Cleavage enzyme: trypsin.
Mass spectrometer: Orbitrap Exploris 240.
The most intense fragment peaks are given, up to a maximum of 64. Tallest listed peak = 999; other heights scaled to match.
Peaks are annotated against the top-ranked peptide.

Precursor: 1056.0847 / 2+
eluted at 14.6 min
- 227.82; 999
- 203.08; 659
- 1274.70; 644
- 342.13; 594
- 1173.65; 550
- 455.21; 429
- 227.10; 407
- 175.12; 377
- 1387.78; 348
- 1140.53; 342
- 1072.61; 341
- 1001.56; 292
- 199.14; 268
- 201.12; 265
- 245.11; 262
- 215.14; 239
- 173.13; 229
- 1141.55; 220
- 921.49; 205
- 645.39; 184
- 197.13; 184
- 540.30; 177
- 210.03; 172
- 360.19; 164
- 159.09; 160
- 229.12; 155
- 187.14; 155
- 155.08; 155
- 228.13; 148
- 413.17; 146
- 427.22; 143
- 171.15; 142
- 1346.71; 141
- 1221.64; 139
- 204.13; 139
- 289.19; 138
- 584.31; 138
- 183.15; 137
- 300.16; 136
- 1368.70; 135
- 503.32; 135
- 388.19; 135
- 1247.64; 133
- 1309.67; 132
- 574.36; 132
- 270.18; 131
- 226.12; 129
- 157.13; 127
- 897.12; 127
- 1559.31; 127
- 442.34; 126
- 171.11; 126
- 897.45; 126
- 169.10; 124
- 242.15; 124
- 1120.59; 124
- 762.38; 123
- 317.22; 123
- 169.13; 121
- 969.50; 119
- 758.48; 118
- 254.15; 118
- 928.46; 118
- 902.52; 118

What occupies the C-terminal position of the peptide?
K, that is, lysine.

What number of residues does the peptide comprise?
21 amino acid residues.

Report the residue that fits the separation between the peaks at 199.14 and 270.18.
It works out to 71.04, which fits alanine (A) (residue mass 71.04).

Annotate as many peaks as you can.
mz,ion
289.19,y3 +AAK
503.32,y5 +TI
574.36,y6 +A
645.39,y7 +A
758.48,y8 +I
1001.56,y10 +NE
1072.61,y11 +A
1173.65,y12 +T
1274.70,y13 +T
1387.78,y14 +L
921.49,y18^2
199.14,b2 +VV
270.18,b3 +A
201.12,y2-NH3
171.15,a2
342.13,int PED
388.19,int TTAN
413.17,int APED
455.21,int PEDL

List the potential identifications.
VVAPEDLLTTANEIAATIAAK [99%]

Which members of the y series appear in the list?
y3, y5, y6, y7, y8, y10, y11, y12, y13, y14 and y18.